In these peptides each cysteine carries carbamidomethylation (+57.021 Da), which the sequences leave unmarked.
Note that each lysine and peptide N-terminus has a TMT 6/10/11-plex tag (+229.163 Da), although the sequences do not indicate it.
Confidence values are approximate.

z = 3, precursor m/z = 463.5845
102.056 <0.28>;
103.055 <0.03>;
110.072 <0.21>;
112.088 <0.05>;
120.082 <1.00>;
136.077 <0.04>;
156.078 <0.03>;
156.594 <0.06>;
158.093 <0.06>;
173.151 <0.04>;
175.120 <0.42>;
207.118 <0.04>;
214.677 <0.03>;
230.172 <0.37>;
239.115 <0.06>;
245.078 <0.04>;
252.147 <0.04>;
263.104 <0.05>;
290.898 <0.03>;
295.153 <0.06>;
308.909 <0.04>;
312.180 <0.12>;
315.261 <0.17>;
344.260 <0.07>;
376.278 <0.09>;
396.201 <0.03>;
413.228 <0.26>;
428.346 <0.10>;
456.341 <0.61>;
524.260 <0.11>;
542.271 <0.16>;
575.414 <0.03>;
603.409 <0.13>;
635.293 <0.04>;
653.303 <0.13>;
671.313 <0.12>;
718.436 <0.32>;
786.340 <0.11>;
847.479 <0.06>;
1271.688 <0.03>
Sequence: LIFDEETHR
Confidence: almost certain
Mods: only the fixed ones; Elemental formula: C59[13C]4H98N15[15N]O19; Monoisotopic mass: 1387.7299 Da; Share of listed intensity explained: 91%; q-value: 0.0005; Organism: Cupriavidus necator; Order not shown by the fragments: L1-I2
Peak assignments:
120.082 → Imm-F
456.341 → b2
175.120 → y1
230.172 → tag ion
718.436 → b4
102.056 → Imm-E
413.228 → y3
110.072 → Imm-H
315.261 → a1
542.271 → y4
653.303 → y5-H2O
603.409 → b3
671.313 → y5
312.180 → y2
786.340 → y6
524.260 → y4-H2O
428.346 → a2
156.594 → y2++
847.479 → b5
158.093 → y1-NH3
295.153 → y2-NH3
239.115 → internal TH
112.088 → Imm-R-NH3
263.104 → internal FD
207.118 → y3++
245.078 → internal DE
575.414 → a3
396.201 → y3-NH3

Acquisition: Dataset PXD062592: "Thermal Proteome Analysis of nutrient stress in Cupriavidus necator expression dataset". Material from Cupriavidus necator H16 was analysed. Sample conditions: strain: H16; material: cells. The peptides come from proteins digested with trypsin. Instrument of acquisition: Q Exactive. Where isotope peaks gave a fragment's charge, it was converted to its singly charged m/z.